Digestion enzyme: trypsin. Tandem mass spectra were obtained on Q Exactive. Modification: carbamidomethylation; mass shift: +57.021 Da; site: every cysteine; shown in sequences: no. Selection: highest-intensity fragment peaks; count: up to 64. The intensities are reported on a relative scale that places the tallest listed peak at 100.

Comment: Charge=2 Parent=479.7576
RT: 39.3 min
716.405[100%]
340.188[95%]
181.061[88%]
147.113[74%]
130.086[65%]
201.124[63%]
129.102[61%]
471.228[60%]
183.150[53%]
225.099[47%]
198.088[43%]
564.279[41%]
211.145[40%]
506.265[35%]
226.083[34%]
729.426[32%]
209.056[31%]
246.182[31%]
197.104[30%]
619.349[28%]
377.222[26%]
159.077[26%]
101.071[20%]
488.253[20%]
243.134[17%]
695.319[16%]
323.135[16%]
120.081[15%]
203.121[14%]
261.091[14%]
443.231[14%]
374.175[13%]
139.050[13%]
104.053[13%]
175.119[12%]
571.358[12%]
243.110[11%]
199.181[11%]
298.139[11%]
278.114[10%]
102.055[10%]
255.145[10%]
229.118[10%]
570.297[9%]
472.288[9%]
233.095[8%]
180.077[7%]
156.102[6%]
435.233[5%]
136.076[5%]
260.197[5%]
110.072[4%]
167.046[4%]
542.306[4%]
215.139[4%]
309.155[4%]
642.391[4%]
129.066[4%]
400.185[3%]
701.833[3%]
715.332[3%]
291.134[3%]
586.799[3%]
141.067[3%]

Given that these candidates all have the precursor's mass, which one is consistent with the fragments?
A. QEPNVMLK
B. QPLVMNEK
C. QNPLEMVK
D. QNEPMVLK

Answer: C
Count the b and y ions that match: 2 for A, 1 for B, 7 for C and 4 for D.

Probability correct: 0.99
Assignments:
716.405 y6
340.188 internal-PLE
147.113 y1
130.086 y1-NH3
129.102 y1-H2O
471.228 internal-PLEM
225.099 b2-H2O
564.279 b5-H2O
506.265 y4
226.083 b2-NH3
246.182 y2
619.349 y5
377.222 y3
101.071 a1
488.253 y4-H2O
695.319 b6-H2O
323.135 b3-NH3
374.175 internal-LEM
104.053 Imm-M
243.110 b2
102.055 Imm-E
570.297 internal-PLEMV
435.233 b4-H2O